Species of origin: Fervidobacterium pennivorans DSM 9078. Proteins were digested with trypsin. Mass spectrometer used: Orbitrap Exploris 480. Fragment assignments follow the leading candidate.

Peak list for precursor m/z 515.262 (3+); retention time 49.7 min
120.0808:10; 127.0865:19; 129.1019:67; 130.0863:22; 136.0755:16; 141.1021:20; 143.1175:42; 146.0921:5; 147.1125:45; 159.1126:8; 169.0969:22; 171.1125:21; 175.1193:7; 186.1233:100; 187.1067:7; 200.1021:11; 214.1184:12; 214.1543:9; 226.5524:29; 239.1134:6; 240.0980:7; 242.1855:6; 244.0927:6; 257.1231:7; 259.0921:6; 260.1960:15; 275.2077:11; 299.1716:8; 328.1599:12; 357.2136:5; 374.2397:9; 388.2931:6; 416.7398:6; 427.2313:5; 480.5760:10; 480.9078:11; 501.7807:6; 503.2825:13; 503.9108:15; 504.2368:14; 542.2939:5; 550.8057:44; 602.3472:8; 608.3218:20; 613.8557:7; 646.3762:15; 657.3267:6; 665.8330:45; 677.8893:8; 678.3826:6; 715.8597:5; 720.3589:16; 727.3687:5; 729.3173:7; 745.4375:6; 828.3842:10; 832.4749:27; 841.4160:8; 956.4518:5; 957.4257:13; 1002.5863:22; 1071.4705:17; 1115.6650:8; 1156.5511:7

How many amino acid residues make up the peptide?
13 residues.

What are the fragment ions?
mz,ion
147.1125,y1 +K
260.1960,y2 +L
374.2397,y3 +N
503.2825,y4 +E
602.3472,y5 +V
550.8057,y9^2+
608.3218,y10^2+ +D
665.8330,y11^2+ +D
214.1184,b2 +NV
129.1019,y1-H2O
130.0863,y1-NH3
242.1855,y2-H2O
357.2136,y3-NH3
542.2939,y9-NH3^2+
186.1233,a2

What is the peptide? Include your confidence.
NVDDVRNEVENLK [almost certain, 99%]

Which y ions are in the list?
y1, y2, y3, y4, y5, y9, y10 and y11.

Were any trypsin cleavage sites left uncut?
1 skipped, after R6.